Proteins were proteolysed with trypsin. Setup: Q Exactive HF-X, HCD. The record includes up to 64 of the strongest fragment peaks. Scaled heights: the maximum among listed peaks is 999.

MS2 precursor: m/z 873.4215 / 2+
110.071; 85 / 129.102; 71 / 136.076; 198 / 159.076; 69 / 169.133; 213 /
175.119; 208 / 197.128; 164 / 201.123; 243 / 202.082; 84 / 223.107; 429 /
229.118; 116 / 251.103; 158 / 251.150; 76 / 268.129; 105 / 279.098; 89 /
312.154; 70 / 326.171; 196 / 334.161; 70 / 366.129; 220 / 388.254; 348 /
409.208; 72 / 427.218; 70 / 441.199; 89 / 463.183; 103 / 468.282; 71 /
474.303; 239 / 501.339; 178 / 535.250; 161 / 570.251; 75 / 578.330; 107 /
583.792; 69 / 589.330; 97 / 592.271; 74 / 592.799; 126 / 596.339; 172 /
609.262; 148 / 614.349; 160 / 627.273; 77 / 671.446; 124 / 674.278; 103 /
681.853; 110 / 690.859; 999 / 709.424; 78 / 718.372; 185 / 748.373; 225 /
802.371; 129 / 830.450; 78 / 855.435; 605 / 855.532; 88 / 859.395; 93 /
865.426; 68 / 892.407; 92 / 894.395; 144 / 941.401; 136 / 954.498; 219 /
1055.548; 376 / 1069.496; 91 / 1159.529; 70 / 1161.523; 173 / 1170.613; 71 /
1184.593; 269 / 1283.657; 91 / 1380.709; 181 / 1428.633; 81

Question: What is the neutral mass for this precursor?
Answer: The m/z less the proton mass (1.00728), all multiplied by 2, is 1744.828 Da.

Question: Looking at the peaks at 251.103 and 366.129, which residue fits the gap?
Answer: gap=115.026; residue=aspartate (D); residue mass=115.027

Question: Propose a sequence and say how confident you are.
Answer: SYDPVETVHEDSVLR (confidence 0.99)

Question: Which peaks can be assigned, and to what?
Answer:
y1: 175.119
y4: 474.303
y5: 589.330
y6: 718.372
y7: 855.435
y8: 954.498
y9: 1055.548
y10: 1184.593
y10^2: 592.799
y11: 1283.657
y12: 1380.709
y12^2: 690.859
y13^2: 748.373
b2: 251.103
b3: 366.129
b4: 463.183
y10-H2O^2: 583.792
y12-H2O^2: 681.853
b10-H2O^2: 570.251
a2: 223.107
int. PV-CO: 169.133
int. PV: 197.128
int. TV: 201.123
int. VE: 229.118
int. YD: 279.098
int. DPV: 312.154
int. PVE: 326.171
int. PVET: 427.218
int. DPVE: 441.199
imm H: 110.071
imm Y: 136.076

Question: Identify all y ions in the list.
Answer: y1, y4, y5, y6, y7, y8, y9, y10, y11, y12 and y13.